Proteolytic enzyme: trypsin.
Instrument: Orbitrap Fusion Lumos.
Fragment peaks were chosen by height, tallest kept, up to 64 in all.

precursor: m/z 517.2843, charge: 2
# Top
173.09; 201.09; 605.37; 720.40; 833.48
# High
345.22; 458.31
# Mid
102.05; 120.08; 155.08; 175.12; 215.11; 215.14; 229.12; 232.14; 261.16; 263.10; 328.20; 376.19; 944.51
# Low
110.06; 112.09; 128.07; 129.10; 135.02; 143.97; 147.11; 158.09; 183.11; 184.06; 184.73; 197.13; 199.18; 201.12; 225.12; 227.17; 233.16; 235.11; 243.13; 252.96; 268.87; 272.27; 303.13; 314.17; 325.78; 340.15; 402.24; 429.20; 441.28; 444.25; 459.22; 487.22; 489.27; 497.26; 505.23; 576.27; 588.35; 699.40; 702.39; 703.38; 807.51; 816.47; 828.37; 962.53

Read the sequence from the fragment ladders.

The precursor, m/z 517.2843 with charge state 2+, has neutral mass 1032.554 Da.

The y series goes from the C-terminus, and its starting value is water plus a proton (19.018):
y1 175.12: +156.10 = R
y2 232.14: +57.02 = G
y3 345.22: +113.08 = L/I
y4 458.31: +113.09 = L/I
y5 605.37: +147.06 = F
y6 720.40: +115.03 = D
y7 833.48: +113.08 = L/I
y8 962.53: +129.05 = E
From the last y ion to the whole peptide (MH+): 71.03 = A

b ladder from the N-terminus, baseline proton = 1.007:
b2 201.09: +200.08 = possibly A + E (order not shown)
b3 314.17: +113.08 = L/I
b4 429.20: +115.03 = D
b5 576.27: +147.07 = F

The matching peptide is AELDFLLGR; 1032.560 Da is its calculated mass. The steps do not tell L from I, so the letters chosen there are not shown by the ladders.

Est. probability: 99%
Fragment matches: 102.05 -> immonium E; 112.09 -> immonium R-NH3; 120.08 -> immonium F; 158.09 -> y1-NH3+; 173.09 -> a2+; 175.12 -> y1+; 199.18 -> LL-CO internal; 201.09 -> b2+; 201.12 -> LD-CO internal; 215.11 -> y2-NH3+; 215.14 -> EL-CO internal; 225.12 -> EL-H2O internal; 227.17 -> LL internal; 229.12 -> LD internal; 232.14 -> y2+; 233.16 -> FL-CO internal; 235.11 -> DF-CO internal; 243.13 -> EL internal; 261.16 -> FL internal; 263.10 -> DF internal; 314.17 -> b3+; 328.20 -> y3-NH3+; 345.22 -> y3+; 376.19 -> LDF internal; 429.20 -> b4+; 441.28 -> y4-NH3+; 458.31 -> y4+; 489.27 -> LDFL internal; 505.23 -> ELDF internal; 576.27 -> b5+; 588.35 -> y5-NH3+; 605.37 -> y5+; 702.39 -> y6-H2O+; 703.38 -> y6-NH3+; 720.40 -> y6+; 833.48 -> y7+; 944.51 -> y8-H2O+; 962.53 -> y8+